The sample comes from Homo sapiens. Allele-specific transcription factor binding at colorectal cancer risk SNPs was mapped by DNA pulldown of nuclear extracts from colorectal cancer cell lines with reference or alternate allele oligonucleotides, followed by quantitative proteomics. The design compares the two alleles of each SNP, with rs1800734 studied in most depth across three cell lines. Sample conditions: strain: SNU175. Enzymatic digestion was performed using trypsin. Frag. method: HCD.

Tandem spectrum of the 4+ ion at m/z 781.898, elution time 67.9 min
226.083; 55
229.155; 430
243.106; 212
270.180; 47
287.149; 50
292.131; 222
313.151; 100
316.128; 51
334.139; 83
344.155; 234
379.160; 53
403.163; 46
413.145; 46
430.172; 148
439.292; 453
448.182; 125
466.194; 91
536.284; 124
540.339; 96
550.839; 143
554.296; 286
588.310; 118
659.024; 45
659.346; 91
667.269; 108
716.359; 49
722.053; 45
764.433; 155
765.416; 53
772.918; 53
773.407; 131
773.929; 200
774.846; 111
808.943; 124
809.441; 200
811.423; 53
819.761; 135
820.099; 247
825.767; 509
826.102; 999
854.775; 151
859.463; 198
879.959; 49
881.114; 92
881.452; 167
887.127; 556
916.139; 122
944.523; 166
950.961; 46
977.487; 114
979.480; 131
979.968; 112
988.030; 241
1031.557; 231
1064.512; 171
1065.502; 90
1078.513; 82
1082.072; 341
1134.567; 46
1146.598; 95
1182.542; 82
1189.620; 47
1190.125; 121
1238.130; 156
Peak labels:
808.943  y14++
859.463  y15++ +T
944.523  y17++ +LG
988.030  y18++ +S
659.024  y18+++
1031.557  y19++ +S
1082.072  y20++ +T
1189.620  y22++ +SQ
1238.130  y23++ +P
825.767  y23+++
854.775  y24+++ +S
887.127  y25+++ +P
916.139  y26+++ +S
292.131  b3 +SGF
379.160  b4 +S
466.194  b5 +S
448.182  b5-H2O
313.151  internal PSQ
809.441  y14++ iso1
826.102  y23+++ iso1
1190.125  y22++ iso1
Proposed sequence: SGFSSPSPSQTSSLGTAFTQHHRPVITGPR - high
Chemical formula: C135H210N42O44
Calculated monoisotopic mass: 3123.5486 Da
Share of listed intensity explained: 47%
From protein: Nuclear factor 1 A-type (NFIA, Q12857)
Residues: 329-358
Taxon: Homo sapiens
Order not fixed by the main ion series: S1-F3, S9-Q10, L14-G15, A17-R30